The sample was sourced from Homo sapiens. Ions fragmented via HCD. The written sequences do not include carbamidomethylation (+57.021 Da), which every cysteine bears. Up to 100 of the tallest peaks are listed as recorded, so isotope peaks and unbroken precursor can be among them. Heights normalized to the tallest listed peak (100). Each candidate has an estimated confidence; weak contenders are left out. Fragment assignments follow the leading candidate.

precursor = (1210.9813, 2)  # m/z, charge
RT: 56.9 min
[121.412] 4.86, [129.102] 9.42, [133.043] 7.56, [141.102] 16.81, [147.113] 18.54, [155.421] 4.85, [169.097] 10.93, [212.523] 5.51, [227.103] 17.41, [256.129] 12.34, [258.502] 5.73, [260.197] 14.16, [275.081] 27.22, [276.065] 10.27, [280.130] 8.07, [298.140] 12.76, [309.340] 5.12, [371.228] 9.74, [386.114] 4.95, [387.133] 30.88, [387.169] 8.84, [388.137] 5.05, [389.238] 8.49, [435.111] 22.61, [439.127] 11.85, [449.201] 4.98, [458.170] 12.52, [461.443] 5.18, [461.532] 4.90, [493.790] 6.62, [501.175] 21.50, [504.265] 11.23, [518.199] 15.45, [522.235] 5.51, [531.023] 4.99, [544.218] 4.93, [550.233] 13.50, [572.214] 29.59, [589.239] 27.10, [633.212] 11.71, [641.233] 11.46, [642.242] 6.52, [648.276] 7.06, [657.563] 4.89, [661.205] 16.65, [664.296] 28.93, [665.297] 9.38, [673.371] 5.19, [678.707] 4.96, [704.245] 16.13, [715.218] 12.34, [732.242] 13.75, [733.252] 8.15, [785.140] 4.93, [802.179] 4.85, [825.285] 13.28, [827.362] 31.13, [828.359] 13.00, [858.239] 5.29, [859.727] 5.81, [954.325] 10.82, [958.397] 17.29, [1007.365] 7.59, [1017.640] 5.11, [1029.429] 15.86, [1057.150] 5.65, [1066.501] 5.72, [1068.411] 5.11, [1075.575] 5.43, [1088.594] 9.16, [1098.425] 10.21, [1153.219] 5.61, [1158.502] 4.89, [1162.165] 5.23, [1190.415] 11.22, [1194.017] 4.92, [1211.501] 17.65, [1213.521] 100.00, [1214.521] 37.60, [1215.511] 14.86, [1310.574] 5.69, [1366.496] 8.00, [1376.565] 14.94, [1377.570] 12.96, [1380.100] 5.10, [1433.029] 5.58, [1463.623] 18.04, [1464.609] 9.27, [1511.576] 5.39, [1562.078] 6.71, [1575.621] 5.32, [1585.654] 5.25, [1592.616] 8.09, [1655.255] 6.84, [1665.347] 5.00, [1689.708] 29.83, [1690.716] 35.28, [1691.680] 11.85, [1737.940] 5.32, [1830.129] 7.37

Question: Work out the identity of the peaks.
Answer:
y1-H2O 129.10
imm(C(cam)) 133.04
a2 141.10
y1 147.11
b2 169.10
internal PE 227.10
internal PSA 256.13
y2 260.20
internal CN 275.08
internal CD 276.07
b3-H2O 280.13
b3 298.14
y3-H2O 371.23
internal PEC 387.13
internal PSAM 387.17
internal PEC iso1 388.14
y3 389.24
internal CNC 435.11
internal YCD 439.13
b4 458.17
internal PECN 501.18
y4 504.27
a5 544.22
internal PSAMY 550.23
b5 572.21
internal PECNC 661.21
y5 664.30
y5 iso1 665.30
a6 704.25
b6-NH3 715.22
b6 732.24
b6 iso1 733.25
y6 827.36
y6 iso1 828.36
y7 958.40
y8 1029.43
b10-H2O 1190.42
y10 1213.52
y10 iso1 1214.52
y12 1463.62
y13-NH3 1575.62
y14 1689.71
y14 iso1 1690.72

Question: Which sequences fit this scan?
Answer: {"APECNCPESYPSAMYCDELK": "very strong"}

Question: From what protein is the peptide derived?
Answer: Lumican (LUM, P51884), residues 38 to 57.

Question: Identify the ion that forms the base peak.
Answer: At m/z 1213.521 the ion is y10, which denotes the last 10 residues (PSAMYCDELK), charge 1+.

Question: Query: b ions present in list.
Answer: b2, b3, b4, b5 and b6.

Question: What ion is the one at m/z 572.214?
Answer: m/z 572.214 is labelled b5, which refers to the first 5 residues (APECN), charge 1+.